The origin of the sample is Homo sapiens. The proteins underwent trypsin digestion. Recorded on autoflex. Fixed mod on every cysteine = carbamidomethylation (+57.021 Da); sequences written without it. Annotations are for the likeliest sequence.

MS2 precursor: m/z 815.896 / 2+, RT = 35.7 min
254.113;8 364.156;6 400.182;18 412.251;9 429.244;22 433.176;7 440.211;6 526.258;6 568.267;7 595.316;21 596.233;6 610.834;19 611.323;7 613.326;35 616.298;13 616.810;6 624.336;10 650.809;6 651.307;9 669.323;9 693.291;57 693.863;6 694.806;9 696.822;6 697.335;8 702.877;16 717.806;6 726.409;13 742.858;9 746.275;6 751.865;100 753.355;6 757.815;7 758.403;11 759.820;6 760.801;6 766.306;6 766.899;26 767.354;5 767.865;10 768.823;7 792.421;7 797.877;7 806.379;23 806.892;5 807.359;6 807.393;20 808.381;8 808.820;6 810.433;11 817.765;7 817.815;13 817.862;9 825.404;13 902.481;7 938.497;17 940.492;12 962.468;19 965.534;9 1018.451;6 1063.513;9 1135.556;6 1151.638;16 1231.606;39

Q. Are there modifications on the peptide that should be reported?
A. Yes. Modification entry: phosphorylation on S13.

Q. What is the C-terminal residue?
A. The residue is lysine (K).

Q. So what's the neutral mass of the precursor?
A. 1629.777 Da, obtained as 2 × (m/z − 1.00728).

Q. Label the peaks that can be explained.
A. 400.182 b5, 429.244 y4, 440.211 internal PSSPA, 568.267 b7, 595.316 y6-H3PO4, 596.233 y5, 610.834 y13-H3PO4++, 616.298 y12++, 650.809 y13-H2O++, 651.307 b8-H2O, 669.323 b8, 693.291 y6, 702.877 y15-H3PO4++, 742.858 y15-H2O++, 751.865 y15++, 766.899 precursor-H3PO4++, 806.379 y7, 806.892 precursor-H2O++, 807.393 precursor-NH3++, 825.404 b10, 938.497 b11, 962.468 y9, 965.534 y10-H3PO4, 1063.513 y10, 1231.606 y12

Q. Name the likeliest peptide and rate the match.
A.
#1 GAPSSPATGVLPS[Phospho]PQGK, probability 0.99